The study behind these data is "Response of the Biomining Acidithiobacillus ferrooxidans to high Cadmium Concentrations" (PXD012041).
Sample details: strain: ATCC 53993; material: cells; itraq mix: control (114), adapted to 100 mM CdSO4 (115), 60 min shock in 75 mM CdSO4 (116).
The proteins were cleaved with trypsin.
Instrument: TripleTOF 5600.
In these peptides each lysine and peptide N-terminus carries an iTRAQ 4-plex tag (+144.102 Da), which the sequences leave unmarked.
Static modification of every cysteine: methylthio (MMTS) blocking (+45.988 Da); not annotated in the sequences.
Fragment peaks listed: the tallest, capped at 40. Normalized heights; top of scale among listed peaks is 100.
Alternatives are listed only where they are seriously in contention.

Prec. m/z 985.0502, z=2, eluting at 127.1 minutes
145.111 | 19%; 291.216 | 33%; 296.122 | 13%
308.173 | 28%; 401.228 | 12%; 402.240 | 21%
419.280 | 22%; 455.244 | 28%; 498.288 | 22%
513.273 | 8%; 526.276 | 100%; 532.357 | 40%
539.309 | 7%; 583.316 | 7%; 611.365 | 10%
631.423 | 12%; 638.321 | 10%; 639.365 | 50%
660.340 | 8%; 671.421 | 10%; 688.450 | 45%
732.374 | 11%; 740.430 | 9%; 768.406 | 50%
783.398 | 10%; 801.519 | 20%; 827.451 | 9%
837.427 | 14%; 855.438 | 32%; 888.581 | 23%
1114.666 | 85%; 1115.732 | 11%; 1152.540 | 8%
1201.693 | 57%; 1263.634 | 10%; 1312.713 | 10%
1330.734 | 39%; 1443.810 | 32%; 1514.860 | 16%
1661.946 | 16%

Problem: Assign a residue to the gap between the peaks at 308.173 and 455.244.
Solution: The spacing of 147.071 matches phenylalanine (F), whose residue mass is 147.068.

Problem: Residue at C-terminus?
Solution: It is lysine (K).

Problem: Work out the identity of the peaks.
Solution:
291.216: y1
419.280: y2
532.357: y3
631.423: y4
688.450: y5
801.519: y6
888.581: y7
1114.666: y9
1201.693: y10
1330.734: y11
1443.810: y12
1514.860: y13
1661.946: y14
308.173: b1
455.244: b2
526.276: b3
639.365: b4
768.406: b5
855.438: b6
402.240: y2-NH3
671.421: y5-NH3
1312.713: y11-H2O
837.427: b6-H2O
1263.634: b10-H2O
498.288: a3
611.365: a4
145.111: tag ion

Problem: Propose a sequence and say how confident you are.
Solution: YFALESPESIGVLQK 99%